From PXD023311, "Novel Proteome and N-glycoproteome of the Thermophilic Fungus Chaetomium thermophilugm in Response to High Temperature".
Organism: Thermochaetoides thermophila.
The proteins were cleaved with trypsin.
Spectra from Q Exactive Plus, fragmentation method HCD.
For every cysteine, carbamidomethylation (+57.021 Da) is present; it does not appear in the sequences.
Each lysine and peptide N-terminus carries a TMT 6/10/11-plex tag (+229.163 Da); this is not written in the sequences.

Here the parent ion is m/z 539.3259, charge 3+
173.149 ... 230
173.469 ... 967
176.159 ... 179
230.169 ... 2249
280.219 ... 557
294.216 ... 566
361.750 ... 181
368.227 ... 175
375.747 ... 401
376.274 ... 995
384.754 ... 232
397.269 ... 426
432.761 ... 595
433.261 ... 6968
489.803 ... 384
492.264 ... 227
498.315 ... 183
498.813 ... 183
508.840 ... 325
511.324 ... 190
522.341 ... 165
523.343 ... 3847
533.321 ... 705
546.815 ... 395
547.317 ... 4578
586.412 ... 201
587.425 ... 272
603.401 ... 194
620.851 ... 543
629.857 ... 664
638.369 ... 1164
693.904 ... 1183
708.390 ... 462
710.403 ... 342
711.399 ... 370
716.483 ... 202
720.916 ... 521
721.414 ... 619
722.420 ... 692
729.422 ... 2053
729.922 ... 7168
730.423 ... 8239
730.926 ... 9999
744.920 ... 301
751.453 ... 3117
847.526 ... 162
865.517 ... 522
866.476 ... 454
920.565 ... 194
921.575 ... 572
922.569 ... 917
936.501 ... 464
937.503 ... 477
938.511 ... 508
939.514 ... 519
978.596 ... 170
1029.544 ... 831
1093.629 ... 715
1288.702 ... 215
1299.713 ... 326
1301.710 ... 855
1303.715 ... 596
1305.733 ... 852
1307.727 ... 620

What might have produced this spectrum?
KYDLDFK, probability 99%

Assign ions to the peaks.
433.261 [b3^2], 547.317 [b5^2], 523.343 [y2], 751.453 [y4], 230.169 [intact tag], 638.369 [y3], 376.274 [y1], 1029.544 [y6], 1093.629 [b5], 533.321 [parent-H2O^3], 294.216 [b1^2], 620.851 [b6^2], 865.517 [b3], 866.476 [y5], 375.747 [b2^2], 489.803 [b4^2], 587.425 [b1], 978.596 [b4]

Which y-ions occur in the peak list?
y1, y2, y3, y4, y5 and y6.

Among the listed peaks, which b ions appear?
b1, b2, b3, b4, b5 and b6.